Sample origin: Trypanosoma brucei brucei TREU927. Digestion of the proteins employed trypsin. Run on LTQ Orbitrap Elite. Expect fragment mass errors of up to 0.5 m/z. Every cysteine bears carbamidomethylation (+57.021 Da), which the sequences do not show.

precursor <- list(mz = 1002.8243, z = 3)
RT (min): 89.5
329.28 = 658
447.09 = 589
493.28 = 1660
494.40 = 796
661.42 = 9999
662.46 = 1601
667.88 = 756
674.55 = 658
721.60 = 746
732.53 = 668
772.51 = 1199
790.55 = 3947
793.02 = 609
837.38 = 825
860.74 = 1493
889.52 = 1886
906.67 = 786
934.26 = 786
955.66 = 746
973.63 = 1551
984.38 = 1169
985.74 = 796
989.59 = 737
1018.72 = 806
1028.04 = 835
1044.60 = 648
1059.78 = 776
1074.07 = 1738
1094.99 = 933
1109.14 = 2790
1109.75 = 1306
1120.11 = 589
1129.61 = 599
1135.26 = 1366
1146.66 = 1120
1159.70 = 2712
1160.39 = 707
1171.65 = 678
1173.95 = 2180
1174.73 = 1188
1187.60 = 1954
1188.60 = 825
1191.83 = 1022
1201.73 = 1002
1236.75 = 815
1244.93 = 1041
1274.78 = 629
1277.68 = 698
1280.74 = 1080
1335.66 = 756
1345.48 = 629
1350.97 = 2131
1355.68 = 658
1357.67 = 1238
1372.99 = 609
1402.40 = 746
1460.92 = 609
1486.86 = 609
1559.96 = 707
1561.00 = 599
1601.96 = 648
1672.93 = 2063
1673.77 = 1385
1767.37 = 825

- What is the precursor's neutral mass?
  3005.451 Da, calculated as (m/z − 1.00728) × 3.

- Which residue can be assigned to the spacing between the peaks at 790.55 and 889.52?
  Between the peaks lies a gap of 98.97, matching valine (V), for which the residue mass is 99.07.

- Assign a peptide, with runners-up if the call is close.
  YVALAQTLEGLDADVIGMQEVEPAWCK (confidence 99%)

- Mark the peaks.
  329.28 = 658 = ?
447.09 = 589 = ?
493.28 = 1660 = y(3)
494.40 = 796 = ?
661.42 = 9999 = y(5)
662.46 = 1601 = y(5) iso1
667.88 = 756 = y(11)^2+
674.55 = 658 = ?
721.60 = 746 = ?
732.53 = 668 = ?
772.51 = 1199 = ?
790.55 = 3947 = y(6)
793.02 = 609 = ?
837.38 = 825 = b(16)^2+
860.74 = 1493 = ?
889.52 = 1886 = y(7)
906.67 = 786 = ?
934.26 = 786 = ?
955.66 = 746 = ?
973.63 = 1551 = ?
984.38 = 1169 = ?
985.74 = 796 = ?
989.59 = 737 = b(9)
1018.72 = 806 = y(8) or a(10)
1028.04 = 835 = ?
1044.60 = 648 = ?
1059.78 = 776 = b(20)^2+
1074.07 = 1738 = y(19)^2+
1094.99 = 933 = ?
1109.14 = 2790 = b(21)^2+
1109.75 = 1306 = ?
1120.11 = 589 = ?
1129.61 = 599 = y(9)-17
1135.26 = 1366 = ?
1146.66 = 1120 = y(9)
1159.70 = 2712 = b(11)
1160.39 = 707 = ?
1171.65 = 678 = ?
1173.95 = 2180 = b(22)^2+
1174.73 = 1188 = ?
1187.60 = 1954 = ?
1188.60 = 825 = ?
1191.83 = 1022 = ?
1201.73 = 1002 = ?
1236.75 = 815 = ?
1244.93 = 1041 = ?
1274.78 = 629 = b(12)
1277.68 = 698 = y(10)
1280.74 = 1080 = y(23)^2+
1335.66 = 756 = ?
1345.48 = 629 = ?
1350.97 = 2131 = b(25)^2+
1355.68 = 658 = ?
1357.67 = 1238 = ?
1372.99 = 609 = y(25)^2+
1402.40 = 746 = ?
1460.92 = 609 = b(14)
1486.86 = 609 = ?
1559.96 = 707 = b(15)
1561.00 = 599 = b(15) iso1
1601.96 = 648 = ?
1672.93 = 2063 = b(16)
1673.77 = 1385 = b(16) iso1
1767.37 = 825 = ?

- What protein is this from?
  RNA editing 3' exouridylylase MP99 (Tb10.70.3850, Q38BP2), residues 649 to 675.

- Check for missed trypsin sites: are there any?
  There are none.

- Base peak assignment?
  It is y(5) at m/z 661.42: the last 5 residues (PAWCK), charge 1+.

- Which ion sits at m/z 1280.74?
  m/z 1280.74 is identified as y(23)^2+, representing the last 23 residues (AQTLEGLDADVIGMQEVEPAWCK), charge 2+.